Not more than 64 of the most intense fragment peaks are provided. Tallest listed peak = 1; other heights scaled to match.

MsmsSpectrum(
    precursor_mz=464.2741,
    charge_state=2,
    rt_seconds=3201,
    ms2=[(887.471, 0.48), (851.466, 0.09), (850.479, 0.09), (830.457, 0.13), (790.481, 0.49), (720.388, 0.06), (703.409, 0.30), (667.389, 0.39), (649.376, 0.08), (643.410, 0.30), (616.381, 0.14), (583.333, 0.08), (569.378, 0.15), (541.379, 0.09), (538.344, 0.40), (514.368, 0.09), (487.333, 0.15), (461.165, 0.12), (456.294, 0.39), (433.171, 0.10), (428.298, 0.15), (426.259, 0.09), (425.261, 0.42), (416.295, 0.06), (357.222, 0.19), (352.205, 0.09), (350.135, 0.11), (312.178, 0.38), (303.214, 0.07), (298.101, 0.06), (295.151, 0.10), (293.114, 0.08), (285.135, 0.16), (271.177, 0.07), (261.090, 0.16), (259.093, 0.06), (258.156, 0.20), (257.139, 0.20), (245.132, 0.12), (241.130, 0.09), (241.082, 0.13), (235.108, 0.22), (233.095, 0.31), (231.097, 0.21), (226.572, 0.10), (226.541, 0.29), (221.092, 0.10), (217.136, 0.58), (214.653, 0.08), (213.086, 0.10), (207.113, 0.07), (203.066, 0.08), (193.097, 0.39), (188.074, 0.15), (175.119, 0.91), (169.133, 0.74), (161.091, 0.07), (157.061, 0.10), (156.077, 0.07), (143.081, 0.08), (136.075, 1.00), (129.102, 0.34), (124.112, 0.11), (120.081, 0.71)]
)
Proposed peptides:
  HFELIIR (90%)
Intensity explained: 21%
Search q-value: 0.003
Protein: DNA-directed RNA polymerase subunit beta' (rpoC, A0ABX5QT54)
Species: Fervidobacterium changbaicum
Observed mass: 926.534 Da
Stretches of unproven order: none
Peak identities: y1 at 175.119, y4 at 514.368, y5 at 643.410, y6 at 790.481, b2 at 285.135, y2-NH3 at 271.177, a2 at 257.139, immonium F at 120.081

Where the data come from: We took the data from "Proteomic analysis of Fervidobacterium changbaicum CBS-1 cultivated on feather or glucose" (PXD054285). Organism(s): Fervidobacterium changbaicum. Sample details: strain: CBS-1; genome: CP026721. Proteins were digested with trypsin. Note that the instrument was Orbitrap Exploris 480.